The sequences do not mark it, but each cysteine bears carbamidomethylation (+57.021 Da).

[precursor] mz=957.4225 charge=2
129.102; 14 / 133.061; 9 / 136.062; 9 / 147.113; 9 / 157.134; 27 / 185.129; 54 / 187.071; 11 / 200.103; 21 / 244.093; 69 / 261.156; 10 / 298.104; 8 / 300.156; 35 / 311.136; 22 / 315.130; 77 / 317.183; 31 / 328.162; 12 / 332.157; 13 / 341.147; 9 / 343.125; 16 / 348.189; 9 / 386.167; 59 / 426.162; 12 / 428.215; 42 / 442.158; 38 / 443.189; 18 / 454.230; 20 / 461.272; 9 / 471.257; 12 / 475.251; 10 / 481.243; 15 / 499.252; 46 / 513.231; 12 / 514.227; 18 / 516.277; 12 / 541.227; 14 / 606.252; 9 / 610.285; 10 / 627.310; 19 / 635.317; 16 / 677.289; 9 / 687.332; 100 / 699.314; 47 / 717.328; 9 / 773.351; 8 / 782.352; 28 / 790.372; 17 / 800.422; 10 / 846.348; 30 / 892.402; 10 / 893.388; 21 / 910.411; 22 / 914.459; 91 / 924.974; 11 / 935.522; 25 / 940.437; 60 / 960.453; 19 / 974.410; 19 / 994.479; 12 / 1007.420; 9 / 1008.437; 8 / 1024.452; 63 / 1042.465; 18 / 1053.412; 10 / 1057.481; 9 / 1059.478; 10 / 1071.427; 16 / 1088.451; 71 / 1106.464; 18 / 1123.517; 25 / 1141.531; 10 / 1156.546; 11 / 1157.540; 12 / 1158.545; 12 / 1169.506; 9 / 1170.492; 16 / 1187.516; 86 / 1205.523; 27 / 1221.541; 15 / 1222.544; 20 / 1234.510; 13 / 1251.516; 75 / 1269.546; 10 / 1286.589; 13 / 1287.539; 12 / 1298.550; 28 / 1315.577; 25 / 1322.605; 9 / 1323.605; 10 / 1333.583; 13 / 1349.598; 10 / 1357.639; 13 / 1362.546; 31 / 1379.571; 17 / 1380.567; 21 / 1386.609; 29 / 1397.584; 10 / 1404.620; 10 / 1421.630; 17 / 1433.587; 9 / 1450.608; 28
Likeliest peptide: none found

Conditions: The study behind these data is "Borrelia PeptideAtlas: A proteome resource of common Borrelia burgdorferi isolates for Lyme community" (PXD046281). The sample material stems from Borreliella burgdorferi. Sample conditions: run type: fraction series; strain: B31-5A4; extract: total proteome, high pH reversed-phase fractionation; fraction: fraction 4.